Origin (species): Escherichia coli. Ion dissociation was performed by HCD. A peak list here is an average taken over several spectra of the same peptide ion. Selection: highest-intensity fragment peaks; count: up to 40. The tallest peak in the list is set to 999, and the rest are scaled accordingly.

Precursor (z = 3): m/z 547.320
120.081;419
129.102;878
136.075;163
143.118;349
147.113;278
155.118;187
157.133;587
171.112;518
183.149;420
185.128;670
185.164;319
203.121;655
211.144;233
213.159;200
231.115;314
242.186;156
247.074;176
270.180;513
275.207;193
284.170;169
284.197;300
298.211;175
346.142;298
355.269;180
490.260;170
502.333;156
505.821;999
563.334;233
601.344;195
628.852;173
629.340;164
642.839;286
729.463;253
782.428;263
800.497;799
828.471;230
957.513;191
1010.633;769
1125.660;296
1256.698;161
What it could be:
#1 LGIVMDPIAN[Deamidated]INIKK	85%
Modified residues: deamidation on N10 | Theoretical neutral mass: 1638.9379 Da | Matched intensity: 20% | Cleavages seen: 5 of 14 | Taxon: Escherichia coli | Order not shown by the fragments: L1-G2, V4-I11, N12-I13
Ion assignments:
120.081;419 (?)
129.102;878 (y1-H2O)
136.075;163 (?)
143.118;349 (a2)
147.113;278 (y1)
155.118;187 (?)
157.133;587 (?)
171.112;518 (b2)
183.149;420 (?)
185.128;670 (?)
185.164;319 (?)
203.121;655 (?)
211.144;233 (?)
213.159;200 (?)
231.115;314 (?)
242.186;156 (?)
247.074;176 (?)
270.180;513 (?)
275.207;193 (y2)
284.170;169 (?)
284.197;300 (b3)
298.211;175 (?)
346.142;298 (?)
355.269;180 (?)
490.260;170 (?)
502.333;156 (y4)
505.821;999 (?)
563.334;233 (?)
601.344;195 (?)
628.852;173 (?)
629.340;164 (?)
642.839;286 (?)
729.463;253 (?)
782.428;263 (?)
800.497;799 (?)
828.471;230 (?)
957.513;191 (?)
1010.633;769 (?)
1125.660;296 (?)
1256.698;161 (?)